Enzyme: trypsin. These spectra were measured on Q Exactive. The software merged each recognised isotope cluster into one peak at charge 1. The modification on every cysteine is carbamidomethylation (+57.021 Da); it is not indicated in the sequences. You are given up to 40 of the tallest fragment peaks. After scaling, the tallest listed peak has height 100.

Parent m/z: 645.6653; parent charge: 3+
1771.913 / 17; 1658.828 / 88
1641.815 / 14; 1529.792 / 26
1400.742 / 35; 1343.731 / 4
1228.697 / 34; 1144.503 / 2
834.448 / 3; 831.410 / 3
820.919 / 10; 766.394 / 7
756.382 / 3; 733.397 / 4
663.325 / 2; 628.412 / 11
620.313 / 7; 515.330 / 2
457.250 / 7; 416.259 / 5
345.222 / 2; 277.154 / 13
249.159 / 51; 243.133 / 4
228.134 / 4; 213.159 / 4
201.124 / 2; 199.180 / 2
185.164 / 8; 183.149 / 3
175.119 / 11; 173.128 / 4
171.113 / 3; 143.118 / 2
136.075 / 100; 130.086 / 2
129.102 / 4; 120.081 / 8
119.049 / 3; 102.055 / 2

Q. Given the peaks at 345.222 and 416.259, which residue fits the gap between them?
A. Gap of 71.037 observed, consistent with residue mass 71.037 for alanine (A).

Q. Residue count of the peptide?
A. 17 amino acid residues.

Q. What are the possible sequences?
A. YLEEGDLSREDIVAGLR
How sure: secure, 99%

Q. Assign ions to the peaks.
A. 102.055 E immonium | 136.075 Y immonium | 143.118 internal VA-CO | 171.113 internal VA | 173.128 internal LS-CO | 175.119 y1 | 185.164 internal IV-CO | 201.124 internal LS | 213.159 internal IV | 228.134 internal VAG | 243.133 internal LE | 249.159 a2 | 277.154 b2 | 345.222 y3 | 416.259 y4 | 515.330 y5 | 628.412 y6 | 756.382 y14-H2O^2+ | 820.919 y15-H2O^2+ | 1228.697 y11 | 1343.731 y12 | 1400.742 y13 | 1529.792 y14 | 1641.815 y15-NH3 | 1658.828 y15 | 1771.913 y16

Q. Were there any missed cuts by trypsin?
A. No cut occurred after R9, so the count is 1.

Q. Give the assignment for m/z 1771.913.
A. The peak at m/z 1771.913 comes from y16, that is, the last 16 residues (LEEGDLSREDIVAGLR), charge 1+.

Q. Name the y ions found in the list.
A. y1, y3, y4, y5, y6, y11, y12, y13, y14, y15 and y16.

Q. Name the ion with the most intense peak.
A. m/z 136.075 represents Y immonium, namely the immonium ion of tyrosine.